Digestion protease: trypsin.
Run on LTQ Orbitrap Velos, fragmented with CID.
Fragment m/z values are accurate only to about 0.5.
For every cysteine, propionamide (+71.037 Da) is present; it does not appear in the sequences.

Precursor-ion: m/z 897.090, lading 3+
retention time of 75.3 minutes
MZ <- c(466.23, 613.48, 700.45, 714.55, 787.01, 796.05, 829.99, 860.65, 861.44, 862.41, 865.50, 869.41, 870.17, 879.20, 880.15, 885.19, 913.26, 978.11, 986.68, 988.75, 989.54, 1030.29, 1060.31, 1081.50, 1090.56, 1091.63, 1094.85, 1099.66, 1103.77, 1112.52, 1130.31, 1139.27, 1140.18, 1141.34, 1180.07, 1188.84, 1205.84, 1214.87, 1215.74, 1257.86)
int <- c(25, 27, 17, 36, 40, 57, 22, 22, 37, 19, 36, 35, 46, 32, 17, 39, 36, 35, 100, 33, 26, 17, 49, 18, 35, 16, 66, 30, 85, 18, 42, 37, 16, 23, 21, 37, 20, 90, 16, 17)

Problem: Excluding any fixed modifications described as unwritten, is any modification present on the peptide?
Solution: Yes, modified as follows: oxidation on M18.

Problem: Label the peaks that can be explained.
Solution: y(4) = 466.23; y(5) +F = 613.48; y(6) +T = 714.55; y(7) +M[+15.9949] = 861.44; y(8) +Q = 989.54; y(9) +T = 1090.56; y(14) 2+ = 796.05; y(15) 2+ +F = 869.41; y(16) 2+ +S = 913.26; y(17) 2+ +F = 986.68; y(18) 2+ +F = 1060.31; y(20) 2+ +AS = 1139.27; y(21) 2+ +V = 1188.84; b(8) = 865.50; b(10) +SF = 1099.66; b(18) 2+ = 988.75; b(20) 2+ +TF = 1112.52; b(21) 2+ +G = 1141.34; b(22) 2+ +F = 1214.87; y(15)-H2O 2+ = 860.65; b(7)-H2O = 700.45; b(19)-H2O 2+ = 1030.29; b(22)-H2O 2+ = 1205.84; y(19) 2+ or b(20)-H2O 2+ = 1103.77; y(7) M+1 = 862.41; y(9) M+1 = 1091.63

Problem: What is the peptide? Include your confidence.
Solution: IAEVASFFSFGTNDLTQM[+15.9949]TFGFSR
Match probability: 99%
Runners-up: none close

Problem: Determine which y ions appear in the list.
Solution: y4, y5, y6, y7, y8, y9, y14, y15, y16, y17, y18, y20 and y21.